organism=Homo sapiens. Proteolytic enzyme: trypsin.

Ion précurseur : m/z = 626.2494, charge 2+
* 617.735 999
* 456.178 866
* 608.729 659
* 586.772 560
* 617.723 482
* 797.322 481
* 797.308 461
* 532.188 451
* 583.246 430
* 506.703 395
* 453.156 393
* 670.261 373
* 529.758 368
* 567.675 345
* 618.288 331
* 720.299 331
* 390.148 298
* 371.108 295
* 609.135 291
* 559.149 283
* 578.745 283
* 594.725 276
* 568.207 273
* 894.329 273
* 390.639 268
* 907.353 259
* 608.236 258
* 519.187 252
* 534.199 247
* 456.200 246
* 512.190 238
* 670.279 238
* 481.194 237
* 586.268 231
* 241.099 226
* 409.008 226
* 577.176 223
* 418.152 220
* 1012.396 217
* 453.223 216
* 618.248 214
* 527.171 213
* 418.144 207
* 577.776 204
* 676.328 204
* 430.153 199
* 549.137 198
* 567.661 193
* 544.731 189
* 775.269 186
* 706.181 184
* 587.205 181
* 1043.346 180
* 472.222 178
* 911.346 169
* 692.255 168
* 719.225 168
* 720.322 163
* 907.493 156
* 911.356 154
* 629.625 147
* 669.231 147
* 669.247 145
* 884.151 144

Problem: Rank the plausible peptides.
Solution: [Gln->pyro-Glu]-QQTNQHNY[Phospho]R
Match confidence: secure, 99%

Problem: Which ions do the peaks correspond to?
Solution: 418.152 = y2, 532.188 = y3, 669.247 = y4, 797.308 = y5, 911.356 = y6, 456.178 = y6(2+), 1012.396 = y7, 506.703 = y7(2+), 583.246 = b5, 720.299 = b6, 390.639 = y5-NH3(2+), 894.329 = y6-NH3, 617.735 = p-NH3(2+)

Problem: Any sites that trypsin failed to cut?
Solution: The peptide contains none.